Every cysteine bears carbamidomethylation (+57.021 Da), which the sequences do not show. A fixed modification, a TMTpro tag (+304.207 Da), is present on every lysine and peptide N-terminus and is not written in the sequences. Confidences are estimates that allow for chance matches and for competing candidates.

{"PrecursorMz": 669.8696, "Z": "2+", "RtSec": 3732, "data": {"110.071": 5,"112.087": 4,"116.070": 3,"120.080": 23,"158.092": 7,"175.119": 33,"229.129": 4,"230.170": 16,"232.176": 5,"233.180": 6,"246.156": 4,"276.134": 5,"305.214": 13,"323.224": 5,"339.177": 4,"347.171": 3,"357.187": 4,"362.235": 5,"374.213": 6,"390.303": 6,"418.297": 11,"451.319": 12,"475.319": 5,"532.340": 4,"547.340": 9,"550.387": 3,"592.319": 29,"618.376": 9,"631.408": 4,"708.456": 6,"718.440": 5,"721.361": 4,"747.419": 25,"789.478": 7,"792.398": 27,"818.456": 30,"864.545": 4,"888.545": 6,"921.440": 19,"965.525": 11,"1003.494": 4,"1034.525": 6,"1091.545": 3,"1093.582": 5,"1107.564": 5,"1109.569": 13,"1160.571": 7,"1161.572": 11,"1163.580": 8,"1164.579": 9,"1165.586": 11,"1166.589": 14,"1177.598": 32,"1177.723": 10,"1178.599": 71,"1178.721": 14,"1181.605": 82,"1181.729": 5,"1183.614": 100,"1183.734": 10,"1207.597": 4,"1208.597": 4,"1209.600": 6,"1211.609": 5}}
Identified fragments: y1 175.119; y2 246.156; y3 374.213; y5 592.319; y6 721.361; y7 792.398; y8 921.440; b1 418.297; b2 547.340; b3 618.376; b4 747.419; b5 818.456; b6 965.525; b7 1093.582; y1-NH3 158.092; y2-NH3 229.129; y3-NH3 357.187; a1 390.303; internal AFQ 347.171; imm. R-NH3 112.087; imm. F 120.080; cleaved tag 305.214
Proposed peptide: LQ(deam)AEAFQAR (secure)
PTMs: deamidation on Q2
Calculated mass: 1337.7264 Da
Mass error: -1.3 ppm
Matched intensity: 35%
Bonds covered: 8 of 8
Protein: Apolipoprotein E (APOE, P02649)
Position in protein: 270-278
Organism: Homo sapiens

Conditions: In terms of species, the sample is from Homo sapiens. For digestion, trypsin was used. Run on Orbitrap Exploris 480, fragmented with HCD.